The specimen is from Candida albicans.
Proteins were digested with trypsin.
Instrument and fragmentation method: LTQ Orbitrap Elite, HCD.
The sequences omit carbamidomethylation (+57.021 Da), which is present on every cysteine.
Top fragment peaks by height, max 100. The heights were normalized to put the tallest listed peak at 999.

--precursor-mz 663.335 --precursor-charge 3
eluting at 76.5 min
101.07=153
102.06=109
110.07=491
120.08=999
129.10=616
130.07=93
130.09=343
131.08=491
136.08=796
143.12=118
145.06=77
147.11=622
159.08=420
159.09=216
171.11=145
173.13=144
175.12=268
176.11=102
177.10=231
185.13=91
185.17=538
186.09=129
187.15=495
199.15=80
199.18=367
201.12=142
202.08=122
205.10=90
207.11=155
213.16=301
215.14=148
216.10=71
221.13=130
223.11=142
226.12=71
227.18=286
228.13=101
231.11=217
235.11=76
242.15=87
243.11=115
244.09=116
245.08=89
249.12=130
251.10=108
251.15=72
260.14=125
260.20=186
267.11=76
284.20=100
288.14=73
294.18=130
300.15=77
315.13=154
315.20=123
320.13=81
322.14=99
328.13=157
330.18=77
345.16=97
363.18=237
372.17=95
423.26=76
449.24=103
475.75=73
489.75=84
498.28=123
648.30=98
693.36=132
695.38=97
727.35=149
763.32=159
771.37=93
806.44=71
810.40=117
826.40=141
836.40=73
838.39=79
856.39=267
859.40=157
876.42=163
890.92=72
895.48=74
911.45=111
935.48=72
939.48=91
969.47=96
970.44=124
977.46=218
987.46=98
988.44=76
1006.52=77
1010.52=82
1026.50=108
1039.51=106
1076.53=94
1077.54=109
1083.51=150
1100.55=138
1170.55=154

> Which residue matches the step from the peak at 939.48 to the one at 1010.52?
The residue mass of alanine (A) is 71.04, which matches the gap of 71.04.

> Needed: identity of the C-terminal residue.
K, lysine.

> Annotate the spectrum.
y1 +K (147.11); y2 +L (260.20); y3 +Y (423.26); y6 +CGW (826.40); y7 +I (939.48); y8 +A (1010.52); y13^2+ (771.37); b2 +IV (213.16); b3 +A (284.20); b9^2+ (489.75); y1-H2O (129.10); y1-NH3 (130.09); a2 (185.17); internal AYH (372.17); immonium E (102.06); immonium H (110.07); immonium Y (136.08); immonium W (159.09)

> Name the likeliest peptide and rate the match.
IVAYHEAGHAICGWYLK (confidence 0.99)

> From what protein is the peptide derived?
M-AAA protease subunit (CAALFM_C200700WA, Q5AD10), residues 635 to 651.